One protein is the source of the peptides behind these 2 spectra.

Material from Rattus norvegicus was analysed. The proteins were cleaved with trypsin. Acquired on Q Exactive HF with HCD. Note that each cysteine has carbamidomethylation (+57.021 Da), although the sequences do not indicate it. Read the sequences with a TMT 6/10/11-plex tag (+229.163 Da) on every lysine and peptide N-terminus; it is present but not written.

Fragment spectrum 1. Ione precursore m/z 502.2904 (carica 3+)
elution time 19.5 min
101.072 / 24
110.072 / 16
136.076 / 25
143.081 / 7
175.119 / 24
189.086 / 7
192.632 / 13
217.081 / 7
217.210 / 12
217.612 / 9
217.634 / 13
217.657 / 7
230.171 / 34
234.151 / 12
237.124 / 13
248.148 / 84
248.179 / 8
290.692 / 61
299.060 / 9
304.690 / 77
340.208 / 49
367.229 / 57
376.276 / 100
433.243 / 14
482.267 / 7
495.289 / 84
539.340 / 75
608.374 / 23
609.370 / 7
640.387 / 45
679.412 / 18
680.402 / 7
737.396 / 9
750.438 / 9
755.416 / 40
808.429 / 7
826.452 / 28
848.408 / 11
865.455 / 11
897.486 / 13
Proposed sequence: HQLAADTYK [confident, 99%]
Identified fragments: 376.28 y1; 248.15 b2²⁺; 495.29 b2; 304.69 b3²⁺; 539.34 y2; 367.23 b1; 340.21 b4²⁺; 640.39 y3; 755.42 y4; 230.17 whole tag; 826.45 y5; 136.08 Y immonium; 101.07 Q immonium; 608.37 b3; 679.41 b4; 110.07 H immonium; 433.24 b6²⁺; 897.49 y6; 143.08 AA internal; 189.09 DT-CO internal; 217.08 DT internal

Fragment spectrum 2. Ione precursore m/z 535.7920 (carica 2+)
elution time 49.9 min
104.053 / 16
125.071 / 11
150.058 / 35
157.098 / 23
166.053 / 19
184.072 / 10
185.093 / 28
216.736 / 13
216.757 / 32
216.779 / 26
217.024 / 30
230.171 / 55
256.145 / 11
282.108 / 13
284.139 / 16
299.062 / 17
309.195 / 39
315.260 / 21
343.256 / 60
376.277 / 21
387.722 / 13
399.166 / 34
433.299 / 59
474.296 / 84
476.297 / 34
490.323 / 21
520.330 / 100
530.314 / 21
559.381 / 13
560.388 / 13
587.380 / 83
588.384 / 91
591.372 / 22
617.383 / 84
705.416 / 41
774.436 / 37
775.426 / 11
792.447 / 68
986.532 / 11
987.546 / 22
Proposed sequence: IFTNSLM(+15.99) [confident, 99%]
Identified fragments: 792.45 b5; 343.26 b1; 230.17 whole tag; 705.42 b4; 774.44 b5-H2O; 591.37 b3; 315.26 a1; 490.32 b2; 166.05 y1; 104.05 M immonium; 775.43 b5-NH3

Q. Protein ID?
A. Somatotropin (Gh1, P01244).

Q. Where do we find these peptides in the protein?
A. HQLAADTYK (47-55), IFTNSLM (121-127).

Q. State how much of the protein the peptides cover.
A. Covered: 16 of 216 residues = 7%.